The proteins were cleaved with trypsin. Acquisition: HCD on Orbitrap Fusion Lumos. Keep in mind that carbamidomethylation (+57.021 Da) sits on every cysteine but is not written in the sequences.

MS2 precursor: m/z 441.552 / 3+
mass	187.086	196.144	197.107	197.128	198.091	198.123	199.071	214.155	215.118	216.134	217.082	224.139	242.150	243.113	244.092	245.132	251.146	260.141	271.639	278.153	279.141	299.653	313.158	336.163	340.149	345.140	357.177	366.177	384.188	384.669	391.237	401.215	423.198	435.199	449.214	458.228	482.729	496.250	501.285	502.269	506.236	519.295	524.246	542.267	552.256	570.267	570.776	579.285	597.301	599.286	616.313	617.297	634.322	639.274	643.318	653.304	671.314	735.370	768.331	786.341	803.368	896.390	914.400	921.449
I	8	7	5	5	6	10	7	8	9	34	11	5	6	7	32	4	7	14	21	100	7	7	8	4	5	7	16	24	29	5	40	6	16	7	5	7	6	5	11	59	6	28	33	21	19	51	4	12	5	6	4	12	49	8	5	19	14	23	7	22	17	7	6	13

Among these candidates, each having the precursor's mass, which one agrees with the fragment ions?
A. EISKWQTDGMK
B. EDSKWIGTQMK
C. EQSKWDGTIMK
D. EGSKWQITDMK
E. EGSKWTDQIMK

E. Compare the matched b and y ions: 2 for A, 2 for B, 4 for C, 4 for D and 7 for E.

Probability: 99%
Assignments: 198.123 is SK-H2O internal, 199.071 is TD-H2O internal, 214.155 is QI-CO internal, 216.134 is SK internal, 217.082 is TD internal, 242.150 is QI internal, 244.092 is DQ internal, 245.132 is IM internal, 260.141 is y2-H2O, 278.153 is y2, 336.163 is b6-H2O 2+, 345.140 is TDQ internal, 357.177 is DQI internal, 384.188 is b4-H2O, 391.237 is y3, 458.228 is TDQI internal, 501.285 is y4-H2O, 502.269 is y4-NH3, 519.295 is y4, 570.267 is b5-H2O, 597.301 is y10 2+, 616.313 is y5-H2O, 617.297 is y5-NH3, 634.322 is y5, 671.314 is b6-H2O, 735.370 is y6, 786.341 is b7-H2O, 914.400 is b8-H2O, 921.449 is y7